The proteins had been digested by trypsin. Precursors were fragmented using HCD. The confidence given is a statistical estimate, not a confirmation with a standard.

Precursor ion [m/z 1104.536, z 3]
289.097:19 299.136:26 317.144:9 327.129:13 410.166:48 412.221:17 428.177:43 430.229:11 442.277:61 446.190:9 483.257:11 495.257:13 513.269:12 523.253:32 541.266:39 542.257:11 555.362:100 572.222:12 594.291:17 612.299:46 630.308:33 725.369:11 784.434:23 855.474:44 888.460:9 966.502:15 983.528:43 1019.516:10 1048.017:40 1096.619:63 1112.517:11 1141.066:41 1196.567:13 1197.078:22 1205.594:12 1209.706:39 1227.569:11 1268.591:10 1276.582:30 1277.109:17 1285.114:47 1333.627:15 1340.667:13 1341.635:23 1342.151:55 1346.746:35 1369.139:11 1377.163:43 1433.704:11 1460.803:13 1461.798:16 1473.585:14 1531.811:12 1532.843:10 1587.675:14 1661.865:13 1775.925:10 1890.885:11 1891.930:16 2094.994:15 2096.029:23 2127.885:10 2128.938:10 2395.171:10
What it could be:
#1 ESGATLAIC[Carbamidomethyl]QWGFDDEANHLLQANDLPAVR 99%
Modifications: carbamidomethylation on C9 | Chemical formula: C143H219N41O48S | Calculated monoisotopic mass: 3310.5677 Da | Matched intensity: 67% | Bond coverage: 18 of 29 | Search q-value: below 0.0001 | Neutral mass: 3310.586 Da | Residues whose order the peaks leave open: E1-T5, C9-Q10, F13-D14, D15-E16, N24-D25, P27-R30
Assigned peaks:
442.28: y4
555.36: y5
784.43: y7
855.47: y8
983.53: y9
1096.62: y10
1209.71: y11
1346.75: y12
1460.80: y13
1531.81: y14
1775.93: y16
888.46: y16²⁺
1019.52: y18²⁺
2094.99: y19
1048.02: y19²⁺
1141.07: y20²⁺
1285.11: y22²⁺
1341.64: y23²⁺
1377.16: y24²⁺
1433.70: y25²⁺
446.19: b5
630.31: b7
966.50: y9-NH3
483.26: y9-H2O²⁺
1196.57: y21-NH3²⁺
1276.58: y22-NH3²⁺
327.13: b4-H2O
428.18: b5-H2O
541.27: b6-H2O
612.30: b7-H2O
725.37: b8-H2O
289.10: internal C[Carbamidomethyl]Q
1197.08: y21-NH3²⁺+i
1461.80: y13+i